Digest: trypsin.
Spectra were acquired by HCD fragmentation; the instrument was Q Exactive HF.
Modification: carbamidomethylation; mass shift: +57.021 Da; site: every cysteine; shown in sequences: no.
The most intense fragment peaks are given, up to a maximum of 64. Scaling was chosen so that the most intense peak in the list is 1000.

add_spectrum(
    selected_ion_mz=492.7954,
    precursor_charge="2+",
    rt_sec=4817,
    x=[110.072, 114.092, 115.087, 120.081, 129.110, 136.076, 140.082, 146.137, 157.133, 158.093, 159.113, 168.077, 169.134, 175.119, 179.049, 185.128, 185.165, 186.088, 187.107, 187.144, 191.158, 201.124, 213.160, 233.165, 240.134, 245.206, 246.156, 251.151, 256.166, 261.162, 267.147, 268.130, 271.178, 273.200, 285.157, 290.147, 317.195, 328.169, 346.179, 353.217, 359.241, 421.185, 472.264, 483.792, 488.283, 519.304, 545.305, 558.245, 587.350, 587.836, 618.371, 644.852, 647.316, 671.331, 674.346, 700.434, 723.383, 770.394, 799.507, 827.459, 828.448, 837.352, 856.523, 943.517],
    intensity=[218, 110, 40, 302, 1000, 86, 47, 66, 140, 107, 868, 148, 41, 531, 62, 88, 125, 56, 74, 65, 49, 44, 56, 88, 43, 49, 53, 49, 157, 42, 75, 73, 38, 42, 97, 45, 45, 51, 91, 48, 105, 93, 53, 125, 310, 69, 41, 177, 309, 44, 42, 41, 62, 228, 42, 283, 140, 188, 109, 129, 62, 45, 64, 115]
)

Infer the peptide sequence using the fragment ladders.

A neutral mass of 983.576 Da follows from the precursor at m/z 492.7954 with charge 2+.

The y ions, taken from the C-terminus, build up from water plus a proton (19.018):
y1 175.119: +156.101 = R
y2 246.156: +71.037 = A
y3 359.241: +113.085 = L/I
y4 488.283: +129.042 = E
y5 587.350: +99.067 = V
y6 700.434: +113.084 = L/I
y7 799.507: +99.073 = V
y8 856.523: +57.016 = G
How far from the last y ion to MH+? 128.06 = Q

b ladder, read from the N-terminal end, beginning with a proton (1.007):
b2 186.088: +185.081 = a gap, perhaps A + N, or G + Q
b3 285.157: +99.069 = V

Peptide match QGVLVELAR; calc. mass 983.576 Da. Telling L from I takes more than these masses.

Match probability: 0.99
Peak assignments:
- 175.119: y1
- 246.156: y2
- 359.241: y3
- 488.283: y4
- 587.350: y5
- 700.434: y6
- 799.507: y7
- 856.523: y8
- 186.088: b2
- 285.157: b3
- 168.077: b2-H2O
- 267.147: b3-H2O
- 268.130: b3-NH3
- 158.093: a2
- 483.792: parent-H2O^2